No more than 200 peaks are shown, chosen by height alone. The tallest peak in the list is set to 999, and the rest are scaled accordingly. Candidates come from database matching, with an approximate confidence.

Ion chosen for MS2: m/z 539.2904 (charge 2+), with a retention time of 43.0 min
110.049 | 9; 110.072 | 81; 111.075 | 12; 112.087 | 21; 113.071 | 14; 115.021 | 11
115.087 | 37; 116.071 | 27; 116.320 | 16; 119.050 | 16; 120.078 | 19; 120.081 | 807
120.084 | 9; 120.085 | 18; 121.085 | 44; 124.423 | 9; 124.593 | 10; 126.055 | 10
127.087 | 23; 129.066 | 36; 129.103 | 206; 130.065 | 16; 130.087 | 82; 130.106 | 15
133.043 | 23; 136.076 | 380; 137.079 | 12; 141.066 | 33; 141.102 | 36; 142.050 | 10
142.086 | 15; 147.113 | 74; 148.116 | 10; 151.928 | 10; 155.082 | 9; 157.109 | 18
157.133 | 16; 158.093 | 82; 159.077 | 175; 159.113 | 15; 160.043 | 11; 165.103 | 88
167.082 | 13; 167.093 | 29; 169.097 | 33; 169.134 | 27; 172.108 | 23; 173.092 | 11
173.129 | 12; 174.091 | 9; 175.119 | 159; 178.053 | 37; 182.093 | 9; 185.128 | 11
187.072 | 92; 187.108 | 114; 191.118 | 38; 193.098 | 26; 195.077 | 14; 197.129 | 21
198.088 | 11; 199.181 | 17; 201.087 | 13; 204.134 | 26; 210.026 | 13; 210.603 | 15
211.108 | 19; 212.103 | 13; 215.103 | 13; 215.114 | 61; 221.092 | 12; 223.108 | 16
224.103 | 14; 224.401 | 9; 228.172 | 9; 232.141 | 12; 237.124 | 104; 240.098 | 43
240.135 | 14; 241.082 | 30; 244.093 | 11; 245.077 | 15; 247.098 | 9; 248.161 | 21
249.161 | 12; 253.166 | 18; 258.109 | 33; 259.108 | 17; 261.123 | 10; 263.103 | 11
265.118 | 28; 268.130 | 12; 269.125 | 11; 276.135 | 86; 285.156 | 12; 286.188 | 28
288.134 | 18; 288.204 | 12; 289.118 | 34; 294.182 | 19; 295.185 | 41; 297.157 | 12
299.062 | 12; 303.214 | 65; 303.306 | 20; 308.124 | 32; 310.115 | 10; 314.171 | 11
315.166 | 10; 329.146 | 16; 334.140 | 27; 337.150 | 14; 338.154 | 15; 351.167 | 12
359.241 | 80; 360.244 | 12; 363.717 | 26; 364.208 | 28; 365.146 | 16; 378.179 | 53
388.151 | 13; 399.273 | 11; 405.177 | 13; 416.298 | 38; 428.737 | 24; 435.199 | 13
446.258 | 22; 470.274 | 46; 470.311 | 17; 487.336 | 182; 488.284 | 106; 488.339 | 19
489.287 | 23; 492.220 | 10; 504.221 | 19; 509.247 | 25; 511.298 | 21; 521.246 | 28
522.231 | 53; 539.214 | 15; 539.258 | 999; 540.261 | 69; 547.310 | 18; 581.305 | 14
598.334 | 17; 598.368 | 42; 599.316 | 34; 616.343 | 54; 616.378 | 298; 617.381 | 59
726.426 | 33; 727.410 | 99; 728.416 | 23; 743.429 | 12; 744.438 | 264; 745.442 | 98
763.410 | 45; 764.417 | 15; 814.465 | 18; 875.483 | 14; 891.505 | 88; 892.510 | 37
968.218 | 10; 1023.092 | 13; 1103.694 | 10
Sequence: DAFQEAIRK
Posterior probability: 0.99
Modified residues: none
Chemical formula: C47H76N14O15
Calculated mass: 1076.5615 Da
Mass error: +4.4 ppm
Matched intensity: 43%
Cleavages seen: 7 of 8
From protein: Pulmonary surfactant-associated protein B (Sftpb, P50405)
Position in protein: 85-93
Taxon: Mus musculus
Order not shown by the fragments: D1-A2
Peak labels: 147.113 = y_1 | 303.214 = y_2 | 416.298 = y_3 | 487.336 = y_4 | 616.378 = y_5 | 744.438 = y_6 | 891.505 = y_7 | 446.258 = y_7^2+ | 187.072 = b_2 | 334.140 = b_3 | 129.103 = y_1-H2O | 130.087 = y_1-NH3 | 286.188 = y_2-NH3 | 399.273 = y_3-NH3 | 470.311 = y_4-NH3 | 598.368 = y_5-H2O | 726.426 = y_6-H2O | 727.410 = y_6-NH3 | 363.717 = y_6-H2O^2+ | 364.208 = y_6-NH3^2+ | 159.077 = a_2 | 157.133 = internal AI-CO | 173.092 = internal EA-CO | 185.128 = internal AI | 201.087 = internal EA | 240.098 = internal QE-H2O | 258.109 = internal QE | 276.135 = internal FQ | 314.171 = internal EAI | 329.146 = internal QEA | 405.177 = internal FQE | 470.274 = internal EAIR | 112.087 = R-NH3 immonium | 120.081 = F immonium | 121.085 = F immonium isotope | 130.106 = y_1-H2O isotope | 148.116 = y_1 isotope | 488.339 = y_4 isotope | 617.381 = y_5 isotope | 728.416 = y_6-NH3 isotope | 745.442 = y_6 isotope | 892.510 = y_7 isotope

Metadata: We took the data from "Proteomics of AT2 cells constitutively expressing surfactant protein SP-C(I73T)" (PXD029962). Source organism: Mus musculus. Proteomic comparison of isolated lung alveolar type 2 cells from postnatal day 21 mice. Mice carry the surfactant protein C I73T knock-in mutation, with or without AT2-specific Emc3 deletion, and are compared with controls. The aim is to see how Emc3 loss changes the proteome altered by the mutation. Sample conditions: strain: C57BL/6J; material: isolated lung alveolar type 2 cells; genotype: Sftpc I73T knock-in (I73T/CreERT). The protein sample was treated with trypsin for digestion. Recorded with HCD fragmentation (instrument: Q Exactive HF).